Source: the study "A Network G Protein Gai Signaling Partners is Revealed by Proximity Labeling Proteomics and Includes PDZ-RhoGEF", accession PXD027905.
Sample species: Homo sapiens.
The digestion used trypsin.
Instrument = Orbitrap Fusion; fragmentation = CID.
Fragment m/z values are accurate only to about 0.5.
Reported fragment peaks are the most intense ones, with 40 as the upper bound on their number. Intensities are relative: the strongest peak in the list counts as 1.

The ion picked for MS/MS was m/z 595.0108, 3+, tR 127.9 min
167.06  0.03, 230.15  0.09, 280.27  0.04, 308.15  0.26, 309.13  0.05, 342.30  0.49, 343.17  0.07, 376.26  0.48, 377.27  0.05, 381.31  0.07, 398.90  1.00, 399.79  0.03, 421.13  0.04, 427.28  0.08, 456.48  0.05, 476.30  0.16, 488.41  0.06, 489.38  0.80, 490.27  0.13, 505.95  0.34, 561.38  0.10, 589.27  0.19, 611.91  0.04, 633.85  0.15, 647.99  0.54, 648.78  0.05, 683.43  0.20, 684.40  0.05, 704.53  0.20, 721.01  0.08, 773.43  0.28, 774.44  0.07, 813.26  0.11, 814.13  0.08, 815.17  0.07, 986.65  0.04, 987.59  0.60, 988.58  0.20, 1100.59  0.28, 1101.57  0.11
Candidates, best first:
- (+229.16)-ISMPDVDLH(+57.02)LK(+229.16) (90%)
Elemental formula: C74[13C]8H137N17[15N]2O22S; Calculated mass: 1782.0115 Da; Matched intensity: 81%; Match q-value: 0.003; Protein: Neuroblast differentiation-associated protein AHNAK (AHNAK, Q09666); Organism: Homo sapiens; Observed mass: 1782.011 Da; Residues the ladder does not order: S2-M3, P4-D5
Fragment assignments: 342.30 (y3++) | 376.26 (y1) | 377.27 (y1 M+1) | 398.90 (y4++) | 456.48 (y5++) | 489.38 (y2) | 490.27 (y2 M+1) | 505.95 (y6++) | 561.38 (b3) | 589.27 (prec-H2O+++) | 611.91 (y8++) | 647.99 (b9++) | 683.43 (y3) | 684.40 (y3 M+1) | 704.53 (b10++) | 721.01 (y10++) | 773.43 (b5) | 774.44 (b5 M+1) | 987.59 (b7) | 988.58 (b7 M+1) | 1100.59 (b8) | 1101.57 (b8 M+1)